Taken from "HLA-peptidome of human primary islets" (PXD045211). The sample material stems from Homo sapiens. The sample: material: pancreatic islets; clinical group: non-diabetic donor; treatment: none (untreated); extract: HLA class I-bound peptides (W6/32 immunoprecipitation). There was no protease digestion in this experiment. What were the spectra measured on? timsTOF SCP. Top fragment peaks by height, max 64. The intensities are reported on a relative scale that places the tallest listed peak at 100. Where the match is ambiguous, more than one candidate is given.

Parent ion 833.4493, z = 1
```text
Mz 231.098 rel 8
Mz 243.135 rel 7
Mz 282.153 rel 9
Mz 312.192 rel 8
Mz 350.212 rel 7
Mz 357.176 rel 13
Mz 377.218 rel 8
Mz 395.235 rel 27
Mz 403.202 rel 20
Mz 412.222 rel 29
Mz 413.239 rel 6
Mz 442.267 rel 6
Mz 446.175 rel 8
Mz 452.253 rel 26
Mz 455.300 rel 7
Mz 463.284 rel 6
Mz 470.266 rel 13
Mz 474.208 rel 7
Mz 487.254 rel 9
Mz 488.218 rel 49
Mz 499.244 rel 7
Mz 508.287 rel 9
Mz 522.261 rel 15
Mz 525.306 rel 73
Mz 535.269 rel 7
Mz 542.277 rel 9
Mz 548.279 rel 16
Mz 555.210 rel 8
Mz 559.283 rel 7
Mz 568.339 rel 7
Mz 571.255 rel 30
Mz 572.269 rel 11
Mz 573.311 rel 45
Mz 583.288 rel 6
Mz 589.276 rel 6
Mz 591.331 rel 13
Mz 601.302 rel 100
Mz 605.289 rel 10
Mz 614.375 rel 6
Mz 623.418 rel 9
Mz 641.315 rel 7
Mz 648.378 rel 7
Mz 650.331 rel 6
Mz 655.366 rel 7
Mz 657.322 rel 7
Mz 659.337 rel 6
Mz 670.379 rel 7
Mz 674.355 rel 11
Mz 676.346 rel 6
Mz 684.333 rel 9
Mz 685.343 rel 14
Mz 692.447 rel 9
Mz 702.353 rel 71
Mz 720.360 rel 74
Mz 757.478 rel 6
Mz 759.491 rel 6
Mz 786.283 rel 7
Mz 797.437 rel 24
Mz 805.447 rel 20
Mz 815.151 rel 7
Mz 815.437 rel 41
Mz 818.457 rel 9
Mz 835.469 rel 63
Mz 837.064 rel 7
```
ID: LPTTGMTI (near certain, 99%)
Modified residues: none; Elemental formula: C36H64N8O12S; Precursor mass error: +6.7 ppm; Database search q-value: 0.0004; Organism: Homo sapiens; Order taken from the database: P2-T3
Peak assignments:
312.192: b(3)
357.176: internal PTTG
395.235: b(4)-18
403.202: y(4)-18
413.239: b(4)
442.267: a(5)
452.253: b(5)-18
470.266: b(5)
488.218: internal PTTGM
522.261: y(5)
573.311: a(6)
583.288: b(6)-18
601.302: b(6)
605.289: y(6)-18
674.355: a(7)
684.333: b(7)-18
702.353: b(7)
720.360: y(7)
815.437: p-18